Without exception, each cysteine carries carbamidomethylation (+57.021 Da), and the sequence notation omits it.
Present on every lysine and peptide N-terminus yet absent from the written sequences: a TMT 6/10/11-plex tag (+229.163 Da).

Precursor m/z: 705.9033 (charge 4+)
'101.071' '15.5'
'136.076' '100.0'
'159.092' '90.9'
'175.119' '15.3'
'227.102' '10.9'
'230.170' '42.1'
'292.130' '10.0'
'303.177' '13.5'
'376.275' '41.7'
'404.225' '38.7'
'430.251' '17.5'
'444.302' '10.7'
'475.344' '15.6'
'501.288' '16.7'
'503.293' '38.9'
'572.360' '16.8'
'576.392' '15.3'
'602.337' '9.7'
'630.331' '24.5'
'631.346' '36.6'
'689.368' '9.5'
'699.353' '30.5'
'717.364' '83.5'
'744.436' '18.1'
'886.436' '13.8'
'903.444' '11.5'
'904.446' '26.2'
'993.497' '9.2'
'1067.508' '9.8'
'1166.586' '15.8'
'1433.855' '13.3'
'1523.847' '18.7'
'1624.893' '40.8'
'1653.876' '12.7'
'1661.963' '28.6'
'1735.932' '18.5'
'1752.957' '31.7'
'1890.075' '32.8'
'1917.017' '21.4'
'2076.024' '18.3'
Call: TLQQQTFKIDIDPEETVK
Chance of being right: 90%
Modifications: only the fixed ones; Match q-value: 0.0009; From protein: UV excision repair protein RAD23 homolog B (RAD23B, P54727); Protein positions: 7-24; Species: Homo sapiens; Measured neutral mass: 2819.584 Da; Order not fixed by the main ion series: T1-L2, Q4-K8, I9-D10, I11-D12, P13-E15
Identified fragments: immonium Q (101.071) | tag ion (230.170) | y1 (376.275) | b2 (444.302) | y2 (475.344) | b3 (572.360) | y3 (576.392) | b8 (1433.855) | b10 (1661.963) | b12 (1890.075)

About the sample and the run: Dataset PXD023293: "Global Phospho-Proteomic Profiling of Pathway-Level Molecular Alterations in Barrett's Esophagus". The specimen is from Homo sapiens. The sample: material: esophageal biopsy; multiplexed: Barrett's esophagus, paired adjacent normal and non-Barrett's control biopsies. Digestion was done with trypsin. The spectra were recorded on Q Exactive HF-X. Note that fragments of known charge are reported as if singly charged.